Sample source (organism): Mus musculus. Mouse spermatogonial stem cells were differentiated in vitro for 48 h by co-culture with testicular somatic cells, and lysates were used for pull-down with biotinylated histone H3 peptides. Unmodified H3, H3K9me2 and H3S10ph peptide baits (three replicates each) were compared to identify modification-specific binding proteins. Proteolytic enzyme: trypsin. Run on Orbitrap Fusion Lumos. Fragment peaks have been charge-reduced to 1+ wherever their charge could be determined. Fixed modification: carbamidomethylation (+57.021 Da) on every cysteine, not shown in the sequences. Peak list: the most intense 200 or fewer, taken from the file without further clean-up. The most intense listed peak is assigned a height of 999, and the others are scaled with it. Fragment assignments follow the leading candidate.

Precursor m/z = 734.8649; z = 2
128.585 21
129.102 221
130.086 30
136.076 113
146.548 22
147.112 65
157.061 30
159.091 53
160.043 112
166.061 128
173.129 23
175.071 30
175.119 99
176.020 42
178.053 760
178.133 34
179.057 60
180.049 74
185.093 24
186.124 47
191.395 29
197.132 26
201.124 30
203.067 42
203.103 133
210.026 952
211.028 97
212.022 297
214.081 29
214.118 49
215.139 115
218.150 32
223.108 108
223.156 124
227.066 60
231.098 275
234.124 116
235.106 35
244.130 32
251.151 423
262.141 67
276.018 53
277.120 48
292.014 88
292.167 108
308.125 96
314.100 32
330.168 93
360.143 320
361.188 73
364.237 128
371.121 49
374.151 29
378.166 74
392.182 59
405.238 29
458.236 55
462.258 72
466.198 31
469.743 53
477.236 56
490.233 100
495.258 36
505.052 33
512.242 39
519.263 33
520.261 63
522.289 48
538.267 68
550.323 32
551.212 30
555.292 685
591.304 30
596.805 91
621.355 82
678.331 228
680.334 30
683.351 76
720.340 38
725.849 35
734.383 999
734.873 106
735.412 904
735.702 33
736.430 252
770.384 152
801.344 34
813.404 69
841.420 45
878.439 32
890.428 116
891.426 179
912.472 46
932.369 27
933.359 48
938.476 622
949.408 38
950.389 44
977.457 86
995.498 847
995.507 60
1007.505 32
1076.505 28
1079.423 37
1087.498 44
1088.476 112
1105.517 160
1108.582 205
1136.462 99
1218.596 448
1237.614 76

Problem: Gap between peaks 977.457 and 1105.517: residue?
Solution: The residue mass of glutamine (Q) is 128.059, which matches the gap of 128.060.

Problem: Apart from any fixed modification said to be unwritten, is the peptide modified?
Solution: Modifications to report: none.

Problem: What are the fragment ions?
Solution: 1218.60 y10, 251.15 b2, 678.33 y11^2, 129.10 y1-18, 1105.52 y9, 364.24 b3, 223.16 a2, 1088.48 y9-17, 734.87 parent^2, 977.46 y8, 462.26 y4, 262.14 y2, 147.11 y1, 1087.50 y9-18, 720.34 y6, 1007.51 b8, 244.13 y2-18, 878.44 b7, 130.09 y1-17, 591.30 y5, 1076.51 b9-18

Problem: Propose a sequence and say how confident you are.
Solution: IHIQEQEESLDK
Confidence: secure
Likely interfering peptide: TEELGPASQPPEGR, 2+, precursor 734.36. Ions: 175.12 y1, 231.10 b2, 360.14 b3, 361.19 y3, 458.24 y4, 555.29 y5, 683.35 y6, 770.38 y7, 841.42 y8, 938.48 y9, 995.50 y10, 1108.58 y11